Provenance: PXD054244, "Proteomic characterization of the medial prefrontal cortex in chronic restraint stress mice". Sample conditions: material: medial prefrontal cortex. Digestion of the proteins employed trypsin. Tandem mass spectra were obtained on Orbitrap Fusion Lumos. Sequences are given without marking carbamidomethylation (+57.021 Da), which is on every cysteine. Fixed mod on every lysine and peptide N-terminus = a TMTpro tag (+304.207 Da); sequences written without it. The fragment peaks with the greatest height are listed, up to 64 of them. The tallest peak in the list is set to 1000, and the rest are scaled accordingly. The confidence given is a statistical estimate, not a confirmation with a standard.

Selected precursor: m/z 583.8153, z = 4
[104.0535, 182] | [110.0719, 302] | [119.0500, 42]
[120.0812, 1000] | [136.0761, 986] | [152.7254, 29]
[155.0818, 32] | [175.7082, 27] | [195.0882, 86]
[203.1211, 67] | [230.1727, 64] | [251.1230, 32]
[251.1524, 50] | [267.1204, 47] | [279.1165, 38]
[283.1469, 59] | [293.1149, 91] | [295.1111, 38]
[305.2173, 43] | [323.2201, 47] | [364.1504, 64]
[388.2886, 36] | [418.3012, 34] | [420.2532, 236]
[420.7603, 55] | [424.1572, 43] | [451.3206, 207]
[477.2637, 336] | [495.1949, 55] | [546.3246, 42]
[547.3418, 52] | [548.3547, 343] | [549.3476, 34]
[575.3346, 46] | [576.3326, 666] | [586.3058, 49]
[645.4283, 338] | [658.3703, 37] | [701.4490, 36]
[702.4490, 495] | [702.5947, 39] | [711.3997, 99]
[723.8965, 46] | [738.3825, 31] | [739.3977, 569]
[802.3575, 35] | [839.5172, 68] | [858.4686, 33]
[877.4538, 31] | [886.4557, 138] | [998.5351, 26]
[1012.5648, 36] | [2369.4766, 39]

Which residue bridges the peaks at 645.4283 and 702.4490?
Taking the difference yields 57.0207, in agreement with glycine (G), residue mass 57.0215.

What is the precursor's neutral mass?
Taking the proton mass 1.00728 off the m/z and then multiplying by 4 gives 2331.232 Da.

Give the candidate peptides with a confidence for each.
DGVYFMYEALHGPPK
Confidence: firm, 99%

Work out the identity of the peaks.
451.3206 [y1 +K], 645.4283 [y3 +PP], 323.2201 [y3^2], 702.4490 [y4 +G], 839.5172 [y5 +H], 420.2532 [y5^2], 658.3703 [y9^2], 723.8965 [y10^2 +M], 586.3058 [y12^3 +YF], 477.2637 [b2 +DG], 576.3326 [b3 +V], 739.3977 [b4 +Y], 886.4557 [b5 +F], 711.3997 [a4], 858.4686 [a5], 155.0818 [internal GP], 195.0882 [internal HG], 251.1230 [internal FM-CO], 251.1524 [internal LH], 279.1165 [internal FM], 293.1149 [internal YE], 295.1111 [internal MY], 364.1504 [internal YEA], 424.1572 [internal MYE], 495.1949 [internal MYEA], 104.0535 [imm M], 110.0719 [imm H], 120.0812 [imm F], 136.0761 [imm Y], 305.2173 [cleaved tag]

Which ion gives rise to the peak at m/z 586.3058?
m/z 586.3058 is y12^3: the last 12 residues (YFMYEALHGPPK), charge 3+.